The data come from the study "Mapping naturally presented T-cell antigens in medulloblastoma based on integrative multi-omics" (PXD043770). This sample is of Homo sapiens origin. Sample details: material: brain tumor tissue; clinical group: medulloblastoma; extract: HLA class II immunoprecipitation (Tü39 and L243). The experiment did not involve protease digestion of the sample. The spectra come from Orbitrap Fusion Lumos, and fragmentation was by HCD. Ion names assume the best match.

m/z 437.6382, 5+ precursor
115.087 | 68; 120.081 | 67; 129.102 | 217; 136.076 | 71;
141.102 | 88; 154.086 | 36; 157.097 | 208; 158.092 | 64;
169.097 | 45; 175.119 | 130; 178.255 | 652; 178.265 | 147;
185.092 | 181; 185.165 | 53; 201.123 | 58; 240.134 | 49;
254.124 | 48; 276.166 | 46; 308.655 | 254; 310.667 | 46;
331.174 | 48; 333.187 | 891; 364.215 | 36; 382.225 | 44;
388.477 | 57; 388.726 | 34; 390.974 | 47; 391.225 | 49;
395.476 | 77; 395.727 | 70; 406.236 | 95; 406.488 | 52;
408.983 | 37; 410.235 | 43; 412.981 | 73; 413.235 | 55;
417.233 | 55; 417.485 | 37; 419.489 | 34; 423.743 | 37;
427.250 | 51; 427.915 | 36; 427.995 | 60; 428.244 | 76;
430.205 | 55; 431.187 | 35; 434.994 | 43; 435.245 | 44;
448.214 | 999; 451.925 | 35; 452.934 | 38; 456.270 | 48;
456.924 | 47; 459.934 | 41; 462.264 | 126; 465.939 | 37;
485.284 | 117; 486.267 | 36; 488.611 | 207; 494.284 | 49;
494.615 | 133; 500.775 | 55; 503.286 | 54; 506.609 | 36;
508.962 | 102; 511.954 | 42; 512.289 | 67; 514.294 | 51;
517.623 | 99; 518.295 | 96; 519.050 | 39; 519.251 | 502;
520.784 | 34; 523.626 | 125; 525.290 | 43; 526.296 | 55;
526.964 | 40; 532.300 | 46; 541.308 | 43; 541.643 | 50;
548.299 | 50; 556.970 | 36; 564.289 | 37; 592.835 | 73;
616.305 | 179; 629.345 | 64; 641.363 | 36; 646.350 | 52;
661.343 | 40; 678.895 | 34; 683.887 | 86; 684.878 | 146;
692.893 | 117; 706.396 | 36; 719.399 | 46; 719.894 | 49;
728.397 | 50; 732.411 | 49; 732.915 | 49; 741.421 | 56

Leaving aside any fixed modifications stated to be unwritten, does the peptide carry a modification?
No, none to report.

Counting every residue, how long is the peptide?
20 residues long.

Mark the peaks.
ion	m/z
imm(Y)	136.076
internal-PA-28	141.102
a2	157.097
y1-17	158.092
internal-PA	169.097
y1	175.119
b2	185.092
internal-LS	201.123
y2	276.166
y6^2+	308.655
b6^2+	310.667
y3	333.187
y4-18	430.205
y4-17	431.187
y4	448.214
b12^3+	456.924
b13^3+	494.615
y5	519.251
b14^3+	523.626
b10^2+	564.289
y6	616.305
b12^2+	684.878
b13^2+	741.421

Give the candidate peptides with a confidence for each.
#1 SPHRAATSYRLKLSPADGTR: very high, 99%

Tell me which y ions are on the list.
y1, y2, y3, y4, y5 and y6.

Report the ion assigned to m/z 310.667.
The m/z 310.667 peak is b6^2+, meaning the first 6 residues (SPHRAA), charge 2+.

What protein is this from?
Collagen alpha-1(XII) chain (COL12A1, Q99715), residues 2225 to 2244.

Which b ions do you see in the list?
b2, b6, b10, b12, b13 and b14.